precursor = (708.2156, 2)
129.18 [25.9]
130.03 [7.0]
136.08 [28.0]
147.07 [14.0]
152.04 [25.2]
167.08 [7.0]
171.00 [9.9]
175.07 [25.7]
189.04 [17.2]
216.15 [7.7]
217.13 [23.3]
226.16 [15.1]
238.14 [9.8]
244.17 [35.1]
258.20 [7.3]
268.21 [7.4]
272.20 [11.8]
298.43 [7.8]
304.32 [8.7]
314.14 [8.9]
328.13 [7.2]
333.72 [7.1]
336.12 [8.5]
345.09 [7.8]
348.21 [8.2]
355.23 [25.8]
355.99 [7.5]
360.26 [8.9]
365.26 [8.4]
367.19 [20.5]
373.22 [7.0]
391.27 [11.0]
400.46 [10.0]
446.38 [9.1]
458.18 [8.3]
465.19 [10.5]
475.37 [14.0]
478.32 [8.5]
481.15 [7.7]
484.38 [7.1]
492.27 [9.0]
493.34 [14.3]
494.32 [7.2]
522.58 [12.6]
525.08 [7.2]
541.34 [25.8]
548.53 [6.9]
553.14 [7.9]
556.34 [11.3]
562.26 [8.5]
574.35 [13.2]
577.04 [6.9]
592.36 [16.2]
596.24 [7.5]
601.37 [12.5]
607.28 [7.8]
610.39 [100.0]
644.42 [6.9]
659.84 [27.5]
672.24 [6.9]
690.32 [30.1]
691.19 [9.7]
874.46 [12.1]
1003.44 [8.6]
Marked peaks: 175.07 (y1), 189.04 (a2), 217.13 (b2), 304.32 (y2 or y5 2+), 328.13 (b3-H2O), 373.22 (y3-H2O), 391.27 (y3), 492.27 (y4), 607.28 (y5), 690.32 (y6-H3PO4), 691.19 (y6-H3PO4 isotope)
Likeliest peptide: SEES[Phospho]DT[Phospho]DTSER (more likely than not); S[Phospho]EES[Phospho]DTDTSER (less likely); S[Phospho]EESDT[Phospho]DTSER (less likely)
From protein: Oxysterol-binding protein-related protein 8 (Osbpl8, B9EJ86)
Protein positions: 350-360
Protein's organism: Mus musculus
Observed mass: 1414.417 Da

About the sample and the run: The sample was prepared from Mus musculus. Measured on Orbitrap Fusion Lumos. Fragments were measured at unit resolution, so match them within 0.5 m/z.